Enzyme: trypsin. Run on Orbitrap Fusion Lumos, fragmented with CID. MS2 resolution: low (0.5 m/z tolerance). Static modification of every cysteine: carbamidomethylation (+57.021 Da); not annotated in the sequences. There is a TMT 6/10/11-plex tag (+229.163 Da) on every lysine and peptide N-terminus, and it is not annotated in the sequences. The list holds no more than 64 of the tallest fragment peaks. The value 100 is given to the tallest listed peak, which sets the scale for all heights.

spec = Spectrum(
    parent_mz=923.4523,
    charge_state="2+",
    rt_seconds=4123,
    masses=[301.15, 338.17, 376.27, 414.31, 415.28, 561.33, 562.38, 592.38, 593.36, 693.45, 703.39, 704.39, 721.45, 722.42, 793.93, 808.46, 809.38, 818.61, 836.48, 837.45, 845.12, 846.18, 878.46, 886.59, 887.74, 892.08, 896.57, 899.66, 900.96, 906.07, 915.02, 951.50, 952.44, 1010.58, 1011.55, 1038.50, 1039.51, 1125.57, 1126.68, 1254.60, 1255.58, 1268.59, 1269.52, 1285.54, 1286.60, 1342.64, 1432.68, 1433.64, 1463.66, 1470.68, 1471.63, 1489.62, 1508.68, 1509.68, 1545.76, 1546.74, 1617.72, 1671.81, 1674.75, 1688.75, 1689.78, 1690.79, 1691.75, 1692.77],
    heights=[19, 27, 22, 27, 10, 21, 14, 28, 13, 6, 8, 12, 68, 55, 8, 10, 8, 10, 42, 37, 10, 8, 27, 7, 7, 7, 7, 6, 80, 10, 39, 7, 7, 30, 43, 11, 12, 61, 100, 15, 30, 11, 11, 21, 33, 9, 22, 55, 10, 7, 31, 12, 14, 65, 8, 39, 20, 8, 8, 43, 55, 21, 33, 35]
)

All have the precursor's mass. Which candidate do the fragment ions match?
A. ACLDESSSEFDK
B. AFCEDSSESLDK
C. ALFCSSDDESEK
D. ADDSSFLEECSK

Choice C, ALFCSSDDESEK.

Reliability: 99%
Peak identities: {"b1": 301.15, "y1": 376.27, "b2": 414.31, "b2 iso1": 415.28, "b3": 561.33, "y3": 592.38, "y3 iso1": 593.36, "a4": 693.45, "b4-18 or y4-18": 703.39, "y4-17 or b4-17": 704.39, "y4 or b4": 721.45, "b5": 808.46, "y5": 836.48, "y6": 951.50, "b7": 1010.58, "y7": 1038.50, "y8": 1125.57, "b9": 1254.60, "y9-17": 1268.59, "y9-17 iso1": 1269.52, "y9": 1285.54, "y10": 1432.68, "b11": 1470.68, "y11": 1545.76}